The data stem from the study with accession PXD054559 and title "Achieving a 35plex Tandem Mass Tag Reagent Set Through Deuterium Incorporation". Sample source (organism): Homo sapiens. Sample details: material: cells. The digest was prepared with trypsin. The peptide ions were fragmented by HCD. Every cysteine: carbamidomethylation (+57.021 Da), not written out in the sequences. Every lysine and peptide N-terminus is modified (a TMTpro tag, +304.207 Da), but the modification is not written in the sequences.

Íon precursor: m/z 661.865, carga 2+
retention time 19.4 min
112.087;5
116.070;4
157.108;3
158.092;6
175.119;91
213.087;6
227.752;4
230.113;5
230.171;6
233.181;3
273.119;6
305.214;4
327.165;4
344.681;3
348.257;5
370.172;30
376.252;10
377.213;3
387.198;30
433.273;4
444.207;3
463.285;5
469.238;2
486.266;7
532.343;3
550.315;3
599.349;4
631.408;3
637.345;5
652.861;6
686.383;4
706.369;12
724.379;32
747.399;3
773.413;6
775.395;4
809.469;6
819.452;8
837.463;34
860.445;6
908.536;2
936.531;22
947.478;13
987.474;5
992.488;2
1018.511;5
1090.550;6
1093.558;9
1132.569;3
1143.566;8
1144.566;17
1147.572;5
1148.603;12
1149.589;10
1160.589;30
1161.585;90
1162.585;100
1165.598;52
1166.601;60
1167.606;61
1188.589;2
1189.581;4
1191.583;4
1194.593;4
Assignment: ASSSSLVPDR
Confidence in the match: 99%
PTMs: only the fixed ones
Theoretical neutral mass: 1321.7162 Da
Explained intensity: 41%
Bond coverage: 8 of 9
From protein: Solute carrier family 35 member B1 (SLC35B1, P78383)
Protein's organism: Homo sapiens
Precursor neutral mass: 1321.715 Da
Residues the ladder does not order: P8-D9
Fragment annotation: imm R-NH3 = 112.087, y1-H2O = 157.108, y1-NH3 = 158.092, y1 = 175.119, y2-NH3 = 273.119, whole tag = 305.214, a1 = 348.257, y3-NH3 = 370.172, b1 = 376.252, y3 = 387.198, b2 = 463.285, y4-NH3 = 469.238, y4 = 486.266, b3 = 550.315, y5 = 599.349, b4 = 637.345, precursor-H2O++ = 652.861, y6 = 686.383, b5-H2O = 706.369, b5 = 724.379, y7 = 773.413, a6 = 809.469, b6-H2O = 819.452, b6 = 837.463, y8 = 860.445, a7 = 908.536, b7 = 936.531, y9 = 947.478, b9 = 1148.603